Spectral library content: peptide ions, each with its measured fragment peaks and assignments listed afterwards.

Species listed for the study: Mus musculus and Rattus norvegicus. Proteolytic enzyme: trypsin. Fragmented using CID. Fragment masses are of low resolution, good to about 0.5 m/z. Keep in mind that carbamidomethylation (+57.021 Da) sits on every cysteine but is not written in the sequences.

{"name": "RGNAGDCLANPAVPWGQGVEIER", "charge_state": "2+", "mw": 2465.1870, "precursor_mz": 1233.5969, "peak_mz": [417.3,439.2,456.3,473.2,482.2,499.2,526.3,554.2,555.2,557.4,571.2,572.2,597.5,625.4,702.5,714.4,731.3,736.5,737.3,754.5,799.4,813.5,816.4,853.5,867.4,870.6,887.4,888.5,898.5,915.5,932.6,984.5,995.5,996.6,1001.5,1011.5,1012.5,1013.5,1014.5,1029.5,1030.6,1110.6,1111.7,1118.4,1134.9,1136.7,1145.6,1152.6,1153.7,1154.5,1169.7,1170.6,1171.6,1179.9,1180.7,1181.7,1188.4,1194.2,1197.6,1198.6,1250.7,1251.6,1252.7,1262.5,1263.6,1268.6,1269.7,1270.7,1279.7,1280.6,1296.6,1297.6,1377.7,1420.8,1437.8,1438.7,1534.9,1535.8,1551.8,1552.7,1579.9,1580.8,1622.9,1623.9,1636.9,1736.0,1736.9,1737.9,1764.8,1766.0,1805.0,1805.9,1878.1,1879.0,1880.0,1895.9,1897.0,1898.2,1993.1,1994.1], "ab": [8,5,6,6,7,10,3,26,8,3,85,14,3,4,3,3,3,4,3,5,6,3,7,3,6,7,17,5,5,8,4,5,3,6,7,3,18,10,4,35,9,12,4,5,5,3,3,14,28,8,8,100,32,7,9,6,12,5,16,9,5,27,14,3,3,63,38,7,19,9,70,31,3,6,48,31,10,7,16,12,4,4,8,7,4,7,8,3,6,4,5,3,3,24,13,92,70,6,4,4], "annotation": ["y3","b5-NH3","b5","","","","","b6-NH3","b6-NH3 13C","","b6","b6 13C","","","y6","b7-NH3","b7","","","","","","a8","","","","y8","y8 13C","b9-NH3","b9","","","","","a10","b10-H2O","b10-NH3","b10-NH3 13C","","b10","b10 13C","","","","","","","y10-H2O","","","","y10","y10 13C","","b12-NH3","b12-NH3 13C","","","b12","b12 13C","","y11-H2O","","","","a13","","","b13-NH3","b13-NH3 13C","b13","b13 13C","","y13-NH3","y13","y13 13C","","","y14","y14 13C","b15","b15 13C","y15","y15 13C","b16","y16","y16 13C","","b17","b17 13C","b18-NH3","b18-NH3 13C","","","","y17","y17 13C","","",""]}
Probability correct: 0.99

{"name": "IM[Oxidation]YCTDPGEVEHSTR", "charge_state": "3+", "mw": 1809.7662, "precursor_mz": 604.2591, "peak_mz": [180.1,185.2,213.1,244.1,261.1,284.2,312.2,324.1,348.2,360.1,363.3,364.4,377.1,424.2,435.1,489.0,497.2,498.0,500.2,503.4,506.3,511.3,517.8,521.3,530.4,533.6,538.5,539.4,540.2,541.2,543.4,545.3,547.7,548.4,550.6,552.9,554.5,555.6,559.2,560.6,561.4,562.7,563.9,566.7,568.3,569.3,570.3,571.6,572.5,576.6,577.4,578.4,614.4,622.8,629.4,630.5,634.5,657.2,661.7,680.6,685.6,686.4,687.3,694.4,695.4,712.4,721.3,728.4,732.6,736.3,738.2,758.0,766.9,767.6,772.5,775.9,776.9,777.6,782.4,795.4,796.4,797.2,798.3,800.3,801.4,817.6,823.5,832.4,843.5,849.4,894.5,895.5,896.5,924.6,993.5,994.5,995.5,1011.6,1012.5,1227.5], "ab": [6,2,3,2,7,1,2,3,2,2,2,3,2,3,2,1,5,7,7,1,74,3,4,2,2,1,1,2,11,2,1,3,2,1,2,3,2,2,2,4,4,3,8,12,5,15,4,2,4,2,5,2,3,1,6,2,1,2,2,2,2,2,3,18,2,2,2,6,1,4,2,2,5,2,3,100,4,1,2,8,7,2,1,11,2,1,1,2,1,8,2,5,2,2,2,6,12,18,4,2], "annotation": ["","","","","b2","","","","","","y3","","","b3","","","","","y4","","y9++","","","","","","","","","","","","","","","","","","","","","","y10++","y14+++","","","","","","","","","y11++","","y5","y5 13C","","","","","","","","y12++","","","","y6","","","","","","","","y13++","","","","","","","","b6","b6 13C","","","","","y14++","","","","","y9-H2O","y9-NH3","","y9","y9 13C","y11"]}
Probability correct: 0.99